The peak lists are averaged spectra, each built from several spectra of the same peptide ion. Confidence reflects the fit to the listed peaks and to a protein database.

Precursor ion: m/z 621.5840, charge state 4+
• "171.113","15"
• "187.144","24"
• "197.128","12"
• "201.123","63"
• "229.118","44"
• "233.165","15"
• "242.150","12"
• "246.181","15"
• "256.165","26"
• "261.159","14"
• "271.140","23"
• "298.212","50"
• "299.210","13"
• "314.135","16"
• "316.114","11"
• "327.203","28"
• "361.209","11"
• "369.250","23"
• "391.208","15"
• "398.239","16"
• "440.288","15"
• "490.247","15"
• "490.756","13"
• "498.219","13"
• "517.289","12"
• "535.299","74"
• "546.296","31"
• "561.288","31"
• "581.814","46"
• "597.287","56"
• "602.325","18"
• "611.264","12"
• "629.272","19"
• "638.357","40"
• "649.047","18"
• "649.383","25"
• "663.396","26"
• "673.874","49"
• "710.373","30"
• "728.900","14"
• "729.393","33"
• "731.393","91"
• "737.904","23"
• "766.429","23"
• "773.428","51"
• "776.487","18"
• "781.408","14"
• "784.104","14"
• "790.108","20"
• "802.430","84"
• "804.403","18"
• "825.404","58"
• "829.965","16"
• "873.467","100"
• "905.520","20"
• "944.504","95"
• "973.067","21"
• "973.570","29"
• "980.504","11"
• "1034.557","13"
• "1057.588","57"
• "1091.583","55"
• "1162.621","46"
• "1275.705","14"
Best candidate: VEPTDSPVIAQALAGEEIKPGPHK
Confidence in the match: 0.99
Alternatives: none
Modifications: none | Chemical formula: C110H179N29O36 | Calculated mass: 2482.3068 Da | Explained intensity: 47% | Taxon: Escherichia coli
Fragment matches:
535.299 y5
663.396 y6
905.520 y8
1034.557 y9
1091.583 y10
546.296 y10^2+
1162.621 y11
581.814 y11^2+
1275.705 y12
638.357 y12^2+
673.874 y13^2+
737.904 y14^2+
773.428 y15^2+
829.965 y16^2+
229.118 b2
629.272 b6
825.404 b8
728.900 y14-H2O^2+
729.393 y14-NH3^2+
611.264 b6-H2O
201.123 a2
242.150 int. LAG
256.165 int. ALA
271.140 int. AQA
314.135 int. PTD
316.114 int. GEE
498.219 int. PTDSP
597.287 int. PTDSPV

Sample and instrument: The sample originates from Escherichia coli. Fragmentation type: HCD.